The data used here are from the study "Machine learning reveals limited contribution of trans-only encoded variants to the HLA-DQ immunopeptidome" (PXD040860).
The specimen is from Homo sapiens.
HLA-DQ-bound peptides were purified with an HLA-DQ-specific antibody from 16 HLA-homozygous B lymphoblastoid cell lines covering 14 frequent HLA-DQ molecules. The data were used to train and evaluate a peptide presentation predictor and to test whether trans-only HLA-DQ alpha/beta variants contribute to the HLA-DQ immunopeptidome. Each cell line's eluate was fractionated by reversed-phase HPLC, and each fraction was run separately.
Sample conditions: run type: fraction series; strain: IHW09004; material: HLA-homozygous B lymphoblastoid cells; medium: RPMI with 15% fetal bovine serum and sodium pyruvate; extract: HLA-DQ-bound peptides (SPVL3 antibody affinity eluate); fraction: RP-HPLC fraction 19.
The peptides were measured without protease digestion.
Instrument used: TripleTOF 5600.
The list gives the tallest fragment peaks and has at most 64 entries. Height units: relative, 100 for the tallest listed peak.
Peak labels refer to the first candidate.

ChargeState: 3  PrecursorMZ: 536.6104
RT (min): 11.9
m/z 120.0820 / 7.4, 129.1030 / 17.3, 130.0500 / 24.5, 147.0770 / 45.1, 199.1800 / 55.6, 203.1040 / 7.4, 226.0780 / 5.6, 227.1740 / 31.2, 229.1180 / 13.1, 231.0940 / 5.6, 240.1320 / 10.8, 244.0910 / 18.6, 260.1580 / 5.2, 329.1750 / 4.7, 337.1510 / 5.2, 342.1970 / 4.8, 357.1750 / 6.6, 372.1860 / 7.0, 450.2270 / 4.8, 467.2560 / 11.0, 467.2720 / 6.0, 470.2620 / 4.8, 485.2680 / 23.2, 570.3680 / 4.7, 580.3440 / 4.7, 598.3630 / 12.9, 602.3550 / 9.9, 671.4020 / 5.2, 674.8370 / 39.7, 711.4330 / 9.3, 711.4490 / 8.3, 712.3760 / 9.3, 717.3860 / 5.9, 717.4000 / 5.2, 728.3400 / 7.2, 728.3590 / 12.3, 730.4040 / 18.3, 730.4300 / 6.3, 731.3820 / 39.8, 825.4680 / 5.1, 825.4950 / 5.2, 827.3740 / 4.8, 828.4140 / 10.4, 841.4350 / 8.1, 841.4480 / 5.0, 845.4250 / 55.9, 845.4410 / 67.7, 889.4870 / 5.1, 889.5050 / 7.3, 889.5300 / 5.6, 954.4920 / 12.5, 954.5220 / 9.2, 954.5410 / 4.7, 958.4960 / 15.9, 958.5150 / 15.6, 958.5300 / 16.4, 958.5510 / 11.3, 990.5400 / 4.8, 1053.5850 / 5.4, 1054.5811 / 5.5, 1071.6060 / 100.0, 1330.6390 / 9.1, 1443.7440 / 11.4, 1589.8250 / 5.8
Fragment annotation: 147.0770 y1 +Q; 260.1580 y2 +L; 467.2720 b8(2+); 674.8370 b12(2+); 731.3820 b13(2+) +L; 130.0500 y1-NH3; 357.1750 y3-H2O; 1330.6390 b12-H2O; 1443.7440 b13-H2O
Sequences that fit:
1. HNVKILDLGENDLQ	60%
2. something else	40%